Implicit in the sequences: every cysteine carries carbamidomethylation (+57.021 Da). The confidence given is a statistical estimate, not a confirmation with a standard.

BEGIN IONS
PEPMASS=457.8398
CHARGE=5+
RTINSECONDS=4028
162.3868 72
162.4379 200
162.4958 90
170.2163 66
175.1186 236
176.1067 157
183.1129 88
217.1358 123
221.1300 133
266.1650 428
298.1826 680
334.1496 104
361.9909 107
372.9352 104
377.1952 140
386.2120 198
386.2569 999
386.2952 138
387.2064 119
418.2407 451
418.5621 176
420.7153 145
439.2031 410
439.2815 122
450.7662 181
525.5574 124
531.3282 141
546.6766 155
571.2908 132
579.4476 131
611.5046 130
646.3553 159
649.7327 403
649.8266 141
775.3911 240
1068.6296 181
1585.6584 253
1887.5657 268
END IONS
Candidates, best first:
* FTGIKHEWQVNGLEDIKDR | strong, 90%
PTMs: none
Monoisotopic mass: 2284.1600 Da
Error: +1.1 ppm
Backbone bonds with an ion: 5 of 18
Source protein: Cofilin-1 (cfl1, A0A6P6L9Z3)
Measured neutral mass: 2284.163 Da
Ions assigned: {"175.1186": "y1", "418.2407": "y3", "531.3282": "y4", "266.1650": "y4++", "646.3553": "y5", "775.3911": "y6", "571.2908": "y10-NH3++", "221.1300": "a2"}

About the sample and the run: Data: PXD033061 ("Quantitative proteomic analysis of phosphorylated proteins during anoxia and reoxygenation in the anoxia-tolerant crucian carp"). Species: Carassius carassius. Experimental condition: material: brain; extract: phosphopeptides (TiO2 enrichment). The enzyme used for digestion was trypsin. Spectra from Q Exactive.